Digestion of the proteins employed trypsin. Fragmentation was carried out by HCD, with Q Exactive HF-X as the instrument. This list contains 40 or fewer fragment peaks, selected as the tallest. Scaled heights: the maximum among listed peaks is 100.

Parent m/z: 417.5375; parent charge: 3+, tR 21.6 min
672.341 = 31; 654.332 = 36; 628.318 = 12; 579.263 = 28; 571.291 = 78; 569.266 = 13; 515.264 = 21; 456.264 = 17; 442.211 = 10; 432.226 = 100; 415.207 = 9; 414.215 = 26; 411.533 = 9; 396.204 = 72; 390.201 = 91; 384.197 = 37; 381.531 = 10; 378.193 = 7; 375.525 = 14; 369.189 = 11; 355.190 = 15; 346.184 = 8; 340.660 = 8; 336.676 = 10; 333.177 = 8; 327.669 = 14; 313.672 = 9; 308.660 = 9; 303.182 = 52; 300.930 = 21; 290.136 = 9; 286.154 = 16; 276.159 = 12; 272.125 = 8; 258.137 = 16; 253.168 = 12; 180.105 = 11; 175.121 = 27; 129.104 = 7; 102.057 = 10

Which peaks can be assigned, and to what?
175.121: y1
303.182: y2
432.226: y3
579.263: y4
290.136: y4++
340.660: y5++
456.264: b4
571.291: b5
672.341: b6
336.676: b6++
286.154: y2-NH3
414.215: y3-H2O
515.264: y4-CH4SO
258.137: y4-CH4SO++
308.660: y5-CH4SO++
253.168: b2-NH3
654.332: b6-H2O
327.669: b6-H2O++
396.204: precursor-CH4SO+++
411.533: precursor-H2O+++
102.057: immonium E

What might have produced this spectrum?
LRGEDTM(ox)EQR [99%]

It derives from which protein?
Small ribosomal subunit protein uS7 (rpsG, A0A2R7ZTN1, Carnobacterium divergens), residues 110 to 119 (other genes whose proteins hold it: 1).

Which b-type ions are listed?
b4, b5 and b6.